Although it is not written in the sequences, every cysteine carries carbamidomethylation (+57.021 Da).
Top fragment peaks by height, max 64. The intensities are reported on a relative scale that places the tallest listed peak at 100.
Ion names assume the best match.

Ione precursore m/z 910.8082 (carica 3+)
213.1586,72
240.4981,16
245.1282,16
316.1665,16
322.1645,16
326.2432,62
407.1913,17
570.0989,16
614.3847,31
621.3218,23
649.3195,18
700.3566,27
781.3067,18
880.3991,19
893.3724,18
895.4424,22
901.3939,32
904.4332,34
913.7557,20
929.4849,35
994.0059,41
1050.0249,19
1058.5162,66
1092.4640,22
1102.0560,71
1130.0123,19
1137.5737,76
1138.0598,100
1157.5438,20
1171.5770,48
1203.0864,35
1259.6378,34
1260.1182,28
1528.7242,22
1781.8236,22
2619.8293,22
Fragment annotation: b2 213.1586 | int LMA 316.1665 | b3 326.2432 | y5 614.3847 | y17²⁺ 929.4849 | y18²⁺ 994.0059 | b20-H2O²⁺ 1050.0249 | y19²⁺ 1058.5162 | y20²⁺ 1102.0560 | y21²⁺ 1137.5737 | y22²⁺ 1203.0864 | y23²⁺ 1259.6378
Best candidate: IVLMASEEGGTEIEEVAEKTPEKIK
Posterior probability: 90%
PTMs: none | Elemental formula: C118H200N28O43S | Monoisotopic mass: 2729.4045 Da | Error: -0.6 ppm | Explained intensity: 48% | Backbone bonds with an ion: 8 of 24 | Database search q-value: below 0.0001 | Source protein: Succinate--CoA ligase [ADP-forming] subunit beta (sucC, A0ABN3Z9V8) | Location: 121-145 | Neutral mass: 2729.403 Da | Order not fixed by the main ion series: I1-V2, G9-T20, P21-K25

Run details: Sample from Bacillus atrophaeus ATCC 9372. Sample conditions: strain: ATCC 9372; material: spores; extract: SDS-PAGE single band, trypsin digest. Peptides were generated by digestion with trypsin. The mass spectrometer used for acquisition was Q Exactive HF.